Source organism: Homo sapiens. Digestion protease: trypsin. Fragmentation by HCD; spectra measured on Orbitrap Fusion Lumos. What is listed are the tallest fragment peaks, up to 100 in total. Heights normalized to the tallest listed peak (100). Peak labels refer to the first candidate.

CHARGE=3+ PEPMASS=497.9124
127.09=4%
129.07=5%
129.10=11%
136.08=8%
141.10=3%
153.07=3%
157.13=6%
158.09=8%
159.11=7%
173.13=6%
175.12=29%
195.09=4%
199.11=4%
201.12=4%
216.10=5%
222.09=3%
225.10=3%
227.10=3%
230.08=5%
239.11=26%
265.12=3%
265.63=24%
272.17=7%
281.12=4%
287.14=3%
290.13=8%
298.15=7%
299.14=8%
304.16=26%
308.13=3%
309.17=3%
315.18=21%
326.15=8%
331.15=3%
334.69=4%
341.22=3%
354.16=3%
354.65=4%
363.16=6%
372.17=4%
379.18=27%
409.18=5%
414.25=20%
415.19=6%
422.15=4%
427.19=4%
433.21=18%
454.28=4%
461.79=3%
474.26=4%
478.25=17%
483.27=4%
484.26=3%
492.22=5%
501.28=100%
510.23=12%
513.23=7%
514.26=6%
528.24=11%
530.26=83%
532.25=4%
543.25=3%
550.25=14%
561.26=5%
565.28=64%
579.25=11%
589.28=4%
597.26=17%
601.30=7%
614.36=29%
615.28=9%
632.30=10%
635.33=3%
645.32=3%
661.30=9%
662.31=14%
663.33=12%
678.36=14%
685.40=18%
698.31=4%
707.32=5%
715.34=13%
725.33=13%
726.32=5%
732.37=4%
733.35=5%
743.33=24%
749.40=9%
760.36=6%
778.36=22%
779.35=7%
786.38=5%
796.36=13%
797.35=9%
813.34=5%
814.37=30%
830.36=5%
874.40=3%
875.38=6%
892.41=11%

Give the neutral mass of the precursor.
The calculation (m/z − 1.00728) × 3 returns 1490.715 Da.

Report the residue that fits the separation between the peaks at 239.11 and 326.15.
Gap: 87.04 | Match: serine (S) | Residue mass: 87.03

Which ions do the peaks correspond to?
153.07 -> y2-NH3(2+); 158.09 -> y1-NH3; 175.12 -> y1; 239.11 -> b2; 287.14 -> int(SQA); 298.15 -> a3; 299.14 -> b6-H2O(2+); 315.18 -> y3-CH4SO; 326.15 -> b3; 363.16 -> b7-H2O(2+); 372.17 -> b7(2+); 379.18 -> y3; 409.18 -> b4-H2O; 414.25 -> y4-CH4SO; 427.19 -> b4; 478.25 -> y4; 501.28 -> y5-CH4SO; 510.23 -> b5-H2O; 528.24 -> b5; 565.28 -> y5; 597.26 -> b6-H2O; 614.36 -> y6-CH4SO; 615.28 -> b6; 678.36 -> y6; 685.40 -> y7-CH4SO; 715.34 -> a7; 725.33 -> b7-H2O; 732.37 -> y7-NH3; 743.33 -> b7; 749.40 -> y7; 786.38 -> a8; 796.36 -> b8-H2O; 797.35 -> b8-NH3; 814.37 -> b8

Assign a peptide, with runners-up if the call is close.
THSTTSQAISVGM(ox)R (confidence 0.99)

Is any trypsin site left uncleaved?
None present.

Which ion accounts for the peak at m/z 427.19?
Ion: b4. m/z: 427.19. Corresponds to the first 4 residues (THST), charge 1+.

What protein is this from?
Zinc phosphodiesterase ELAC protein 2 (ELAC2, Q9BQ52), residues 701 to 714.

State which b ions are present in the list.
b2, b3, b4, b5, b6, b7 and b8.